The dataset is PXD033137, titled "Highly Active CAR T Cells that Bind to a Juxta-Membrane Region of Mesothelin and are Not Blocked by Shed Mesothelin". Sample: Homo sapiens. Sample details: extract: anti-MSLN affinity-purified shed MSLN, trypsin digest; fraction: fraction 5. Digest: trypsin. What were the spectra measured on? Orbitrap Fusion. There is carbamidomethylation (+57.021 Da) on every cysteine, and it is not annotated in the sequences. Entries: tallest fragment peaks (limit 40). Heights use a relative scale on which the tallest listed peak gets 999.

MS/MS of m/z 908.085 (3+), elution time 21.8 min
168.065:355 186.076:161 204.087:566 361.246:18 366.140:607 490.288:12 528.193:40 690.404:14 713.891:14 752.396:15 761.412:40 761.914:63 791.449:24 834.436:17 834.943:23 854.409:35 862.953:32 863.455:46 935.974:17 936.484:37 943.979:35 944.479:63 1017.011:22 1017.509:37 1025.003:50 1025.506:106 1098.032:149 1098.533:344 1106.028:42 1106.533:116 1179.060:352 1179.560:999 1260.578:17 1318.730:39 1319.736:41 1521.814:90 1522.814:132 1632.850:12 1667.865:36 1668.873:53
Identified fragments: 366.140 ox HexHexNAc, 204.087 ox HexNAc, 168.065 ox HexNAc-2H2O, 186.076 ox HexNAc-H2O, 1522.814 Y1 isotope, 1025.506 Y4(2+) isotope, 1521.814 Y1, 944.479 Y3(2+) isotope, 761.914 Y1(2+) isotope, 1668.873 Y1+Fuc isotope, 1025.003 Y4(2+), 863.455 Y2(2+) isotope, 1106.028 Y5(2+), 1319.736 Y0 isotope, 528.193 ox Hex2HexNAc, 761.412 Y1(2+), 1318.730 Y0, 936.484 Y2+Fuc(2+) isotope, 1667.865 Y1+Fuc, 943.979 Y3(2+), 862.953 Y2(2+), 791.449 y7, 834.943 Y1+Fuc(2+) isotope, 361.246 y3, 935.974 Y2+Fuc(2+), 834.436 Y1+Fuc(2+), 690.404 y6, 490.288 y4
ID: KWN[+1403.5073]VTSLETLK [90%]
Modifications: an N-glycan of composition HexNAc3Hex4Fuc1 on N3 | Elemental formula: C114H188N18O57 | Theoretical neutral mass: 2721.2366 Da | Share of listed intensity explained: 57% | Bond coverage: 4 of 10 | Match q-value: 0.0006 | Species: Homo sapiens | Precursor neutral mass: 2721.233 Da | Order not shown by the fragments: K1-V4, S6-L7, T9-K11